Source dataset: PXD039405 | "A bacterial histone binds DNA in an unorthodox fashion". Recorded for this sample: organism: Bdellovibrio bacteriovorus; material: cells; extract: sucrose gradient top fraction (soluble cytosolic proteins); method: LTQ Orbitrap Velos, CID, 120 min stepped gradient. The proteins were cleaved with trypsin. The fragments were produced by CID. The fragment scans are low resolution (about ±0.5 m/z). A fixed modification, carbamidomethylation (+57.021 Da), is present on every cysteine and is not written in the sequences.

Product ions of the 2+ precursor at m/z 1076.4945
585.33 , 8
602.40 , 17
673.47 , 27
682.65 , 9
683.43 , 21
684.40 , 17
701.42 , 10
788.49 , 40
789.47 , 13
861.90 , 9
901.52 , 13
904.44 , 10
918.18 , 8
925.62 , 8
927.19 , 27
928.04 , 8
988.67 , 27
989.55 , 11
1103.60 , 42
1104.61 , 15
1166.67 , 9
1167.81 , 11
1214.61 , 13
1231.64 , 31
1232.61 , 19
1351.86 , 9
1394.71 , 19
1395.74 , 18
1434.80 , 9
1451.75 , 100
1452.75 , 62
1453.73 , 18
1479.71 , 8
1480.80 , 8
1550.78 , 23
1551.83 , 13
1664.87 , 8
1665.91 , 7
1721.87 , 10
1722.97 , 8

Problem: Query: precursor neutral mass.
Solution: 2150.974 Da, from (m/z − 1.00728) × 2.

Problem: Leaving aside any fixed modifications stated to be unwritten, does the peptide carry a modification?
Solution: The answer is no.

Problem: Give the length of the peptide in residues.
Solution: Peptide length = 20 residues.

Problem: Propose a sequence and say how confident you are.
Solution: EVAMGNVGYQDSLDANEAIR, very likely, 90%

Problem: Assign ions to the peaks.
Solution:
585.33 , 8 [b6-NH3 or y5-NH3]
602.40 , 17 [y5 or b6]
673.47 , 27 [y6]
682.65 , 9 [n/a]
683.43 , 21 [b7-H2O]
684.40 , 17 [n/a]
701.42 , 10 [b7]
788.49 , 40 [y7]
789.47 , 13 [y7+i]
861.90 , 9 [n/a]
901.52 , 13 [y8]
904.44 , 10 [b9-NH3]
918.18 , 8 [y17-H2O(2+)]
925.62 , 8 [n/a]
927.19 , 27 [y17(2+)]
928.04 , 8 [n/a]
988.67 , 27 [y9]
989.55 , 11 [y9+i]
1103.60 , 42 [y10]
1104.61 , 15 [y10+i]
1166.67 , 9 [n/a]
1167.81 , 11 [n/a]
1214.61 , 13 [y11-NH3]
1231.64 , 31 [y11]
1232.61 , 19 [y11+i]
1351.86 , 9 [n/a]
1394.71 , 19 [y12]
1395.74 , 18 [y12+i]
1434.80 , 9 [y13-NH3]
1451.75 , 100 [y13]
1452.75 , 62 [y13+i]
1453.73 , 18 [n/a]
1479.71 , 8 [b14]
1480.80 , 8 [b14+i]
1550.78 , 23 [y14 or b15]
1551.83 , 13 [n/a]
1664.87 , 8 [y15]
1665.91 , 7 [y15+i]
1721.87 , 10 [y16]
1722.97 , 8 [y16+i]

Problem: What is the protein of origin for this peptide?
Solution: DNA-directed RNA polymerase subunit omega (rpoZ, Q6MMQ7, Bdellovibrio bacteriovorus), residues 52 to 71.